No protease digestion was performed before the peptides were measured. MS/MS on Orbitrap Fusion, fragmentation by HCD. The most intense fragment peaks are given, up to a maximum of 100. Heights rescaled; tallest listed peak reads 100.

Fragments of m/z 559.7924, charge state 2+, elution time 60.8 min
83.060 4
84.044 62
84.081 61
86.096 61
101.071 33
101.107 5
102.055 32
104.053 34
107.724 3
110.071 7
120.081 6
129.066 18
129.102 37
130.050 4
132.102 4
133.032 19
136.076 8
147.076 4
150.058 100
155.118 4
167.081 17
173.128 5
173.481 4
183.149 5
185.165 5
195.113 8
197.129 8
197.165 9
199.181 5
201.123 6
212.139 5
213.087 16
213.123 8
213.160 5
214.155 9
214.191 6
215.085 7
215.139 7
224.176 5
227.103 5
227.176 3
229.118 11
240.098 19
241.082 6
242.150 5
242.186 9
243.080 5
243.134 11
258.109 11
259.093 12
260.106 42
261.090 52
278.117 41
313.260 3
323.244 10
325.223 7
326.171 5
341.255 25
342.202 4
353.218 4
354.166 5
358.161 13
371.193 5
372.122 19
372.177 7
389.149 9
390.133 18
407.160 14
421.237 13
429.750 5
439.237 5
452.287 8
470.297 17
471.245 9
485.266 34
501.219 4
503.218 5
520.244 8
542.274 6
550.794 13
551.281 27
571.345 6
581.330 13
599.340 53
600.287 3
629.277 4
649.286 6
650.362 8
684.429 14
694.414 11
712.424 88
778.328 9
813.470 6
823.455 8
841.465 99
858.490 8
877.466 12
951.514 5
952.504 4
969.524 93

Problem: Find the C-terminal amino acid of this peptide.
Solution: Methionine (M).

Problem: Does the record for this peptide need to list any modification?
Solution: Negative.

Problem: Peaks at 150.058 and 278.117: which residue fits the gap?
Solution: The peaks are 128.059 apart, matching glutamine (Q) with residue mass 128.059.

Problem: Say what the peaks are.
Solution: 150.058 y1; 278.117 y2; 407.160 y3; 520.244 y4; 649.286 y5; 778.328 y6; 242.186 b2; 341.255 b3; 470.297 b4; 599.340 b5; 712.424 b6; 841.465 b7; 421.237 b7(2+); 969.524 b8; 485.266 b8(2+); 260.106 y2-H2O; 261.090 y2-NH3; 389.149 y3-H2O; 390.133 y3-NH3; 503.218 y4-NH3; 224.176 b2-H2O; 323.244 b3-H2O; 452.287 b4-H2O; 581.330 b5-H2O; 694.414 b6-H2O; 823.455 b7-H2O; 951.514 b8-H2O; 952.504 b8-NH3; 101.107 a1; 214.191 a2; 313.260 a3; 571.345 a5; 684.429 a6; 813.470 a7; 551.281 prec-NH3(2+); 185.165 int LV-CO; 201.123 int VE-CO; 213.160 int LV; 215.139 int EI-CO; 229.118 int VE; 240.098 int EQ-H2O; 241.082 int EE-H2O; 243.134 int EI; 258.109 int EQ; 259.093 int EE; 342.202 int LVE; 354.166 int EEI-H2O; 358.161 int VEE; 371.193 int IEQ; 372.177 int EEI; 471.245 int LVEE; 501.219 int EEIE; 84.044 immonium E-H2O; 84.081 immonium K-NH3; 86.096 immonium L/I; 101.071 immonium Q; 102.055 immonium E; 104.053 immonium M

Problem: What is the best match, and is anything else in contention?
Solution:
1) KLVEEIEQM | 99%

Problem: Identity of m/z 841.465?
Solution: The peak at m/z 841.465 comes from b7, that is, the first 7 residues (KLVEEIE), charge 1+.

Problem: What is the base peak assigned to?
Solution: m/z 150.058 is labelled y1, which refers to the last residue (M), charge 1+.

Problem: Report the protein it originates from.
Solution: Apoptosis-stimulating of p53 protein 2 (TP53BP2, Q13625), residues 209 to 217.